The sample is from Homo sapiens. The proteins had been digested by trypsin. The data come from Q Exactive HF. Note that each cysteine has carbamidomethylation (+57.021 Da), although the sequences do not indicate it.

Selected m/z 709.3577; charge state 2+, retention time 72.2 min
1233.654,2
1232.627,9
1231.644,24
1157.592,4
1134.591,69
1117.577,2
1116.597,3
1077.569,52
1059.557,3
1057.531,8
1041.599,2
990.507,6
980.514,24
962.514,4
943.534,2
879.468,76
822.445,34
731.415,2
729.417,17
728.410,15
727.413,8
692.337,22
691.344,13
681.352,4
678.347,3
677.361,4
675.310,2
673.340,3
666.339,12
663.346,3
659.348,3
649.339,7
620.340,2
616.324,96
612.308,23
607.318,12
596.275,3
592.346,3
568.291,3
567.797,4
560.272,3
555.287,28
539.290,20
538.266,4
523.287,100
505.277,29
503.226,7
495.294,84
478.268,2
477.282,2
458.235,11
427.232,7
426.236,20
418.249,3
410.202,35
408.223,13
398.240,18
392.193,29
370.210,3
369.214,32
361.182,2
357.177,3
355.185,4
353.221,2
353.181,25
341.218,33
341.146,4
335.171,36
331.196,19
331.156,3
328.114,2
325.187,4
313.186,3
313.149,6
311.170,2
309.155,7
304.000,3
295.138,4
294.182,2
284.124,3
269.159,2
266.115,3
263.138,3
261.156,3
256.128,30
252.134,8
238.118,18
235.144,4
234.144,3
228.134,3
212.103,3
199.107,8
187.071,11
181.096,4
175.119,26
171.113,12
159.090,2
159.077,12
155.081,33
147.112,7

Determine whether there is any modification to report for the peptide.
No, none to report.

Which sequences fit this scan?
GEPGPTGLPGPPGER (99%)

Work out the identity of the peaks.
523.287 -> int. PGPTGL, 616.324 -> y13^2, 879.468 -> y9, 1134.591 -> y12, 1077.569 -> y11, 410.202 -> int. PGPTG, 822.445 -> y8, 155.081 -> int. PG, 369.214 -> int. PTGL, 256.128 -> a3, 555.287 -> y5, 175.119 -> y1, 353.181 -> int. PGPT, 980.514 -> y10, 1231.644 -> y13, 612.308 -> y6, 692.337 -> y7-17, 539.290 -> y11^2, 691.344 -> b8-18, 171.113 -> int. GL, 607.318 -> y13-18^2, 159.077 -> a2, 187.071 -> b2, 458.235 -> y4, 199.107 -> int. PT, 252.134 -> int. PGP, 1057.531 -> b12, 309.155 -> int. GPPG, 313.149 -> a4, 355.185 -> y7^2, 567.797 -> y12^2, 325.187 -> int. GLPG, 341.146 -> b4, 538.266 -> y5-17, 181.096 -> int. PT-18, 962.514 -> y10-18, 284.124 -> b3, 266.115 -> b3-18, 1059.557 -> y11-18, 361.182 -> y3

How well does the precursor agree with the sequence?
m/z calculated: 709.3571. Resulting error: +0.8 ppm.

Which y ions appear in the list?
y1, y3, y4, y5, y6, y7, y8, y9, y10, y11, y12 and y13.

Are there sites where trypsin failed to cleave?
None present.

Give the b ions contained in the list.
b2, b3, b4 and b12.